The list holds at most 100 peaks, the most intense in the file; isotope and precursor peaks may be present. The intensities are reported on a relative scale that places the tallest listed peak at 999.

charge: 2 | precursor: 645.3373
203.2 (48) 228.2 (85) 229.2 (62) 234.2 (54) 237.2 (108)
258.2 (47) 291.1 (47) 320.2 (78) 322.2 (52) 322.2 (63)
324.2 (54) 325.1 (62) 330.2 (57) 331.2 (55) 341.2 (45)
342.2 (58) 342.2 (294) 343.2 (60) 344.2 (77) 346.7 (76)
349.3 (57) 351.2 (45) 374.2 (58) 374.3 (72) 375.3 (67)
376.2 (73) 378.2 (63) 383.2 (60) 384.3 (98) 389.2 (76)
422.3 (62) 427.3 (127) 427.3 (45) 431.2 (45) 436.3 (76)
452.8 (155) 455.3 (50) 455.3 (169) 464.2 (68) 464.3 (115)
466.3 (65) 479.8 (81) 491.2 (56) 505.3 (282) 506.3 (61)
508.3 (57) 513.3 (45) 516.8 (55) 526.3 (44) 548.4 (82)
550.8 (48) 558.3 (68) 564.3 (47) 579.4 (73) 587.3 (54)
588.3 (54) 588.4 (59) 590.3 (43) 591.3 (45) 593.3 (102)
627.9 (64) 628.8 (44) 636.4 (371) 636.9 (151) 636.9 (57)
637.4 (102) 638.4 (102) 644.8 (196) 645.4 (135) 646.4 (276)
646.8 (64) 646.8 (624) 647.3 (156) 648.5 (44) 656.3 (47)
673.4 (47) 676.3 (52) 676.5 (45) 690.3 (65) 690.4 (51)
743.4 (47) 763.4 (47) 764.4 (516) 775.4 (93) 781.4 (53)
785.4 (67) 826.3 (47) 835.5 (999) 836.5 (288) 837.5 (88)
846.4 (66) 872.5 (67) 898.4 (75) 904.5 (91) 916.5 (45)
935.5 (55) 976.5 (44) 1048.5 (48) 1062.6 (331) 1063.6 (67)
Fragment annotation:
- y3, 374.3
- y4, 505.3
- y6, 764.4
- y7, 835.5
- y9, 1062.6
- b2, 228.2
- b3, 342.2
- b4, 455.3
- b5, 526.3
- b7, 785.4
- b8, 916.5
- b3-H2O, 324.2
- b3-NH3, 325.1
- b5-H2O, 508.3
- b8-H2O, 898.4
- a4, 427.3
- y4 13C, 506.3
- y7 13C, 836.5
- y9 13C, 1063.6
Leading candidate: NLNIAQMMQVK (very strong, 99%)
PTMs: none | Molecular formula: C54H96N16O16S2 | Theoretical neutral mass: 1288.6632 Da | Precursor error: -2.4 ppm | Share of listed intensity explained: 36% | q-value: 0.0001 | Protein: Oxysterol-binding protein homolog 1 (SWH1, P35845) | Residues the ladder does not order: N1-L2, Q6-M7, Q9-K11

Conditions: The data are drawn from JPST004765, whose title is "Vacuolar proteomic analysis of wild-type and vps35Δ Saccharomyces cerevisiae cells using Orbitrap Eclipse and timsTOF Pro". organism=Saccharomyces cerevisiae. Sample conditions: strain: BY4741; material: isolated vacuoles; genotype: vps35 deletion; time: stationary phase. Protein digestion was performed with trypsin. Fragment masses are of low resolution, good to about 0.5 m/z.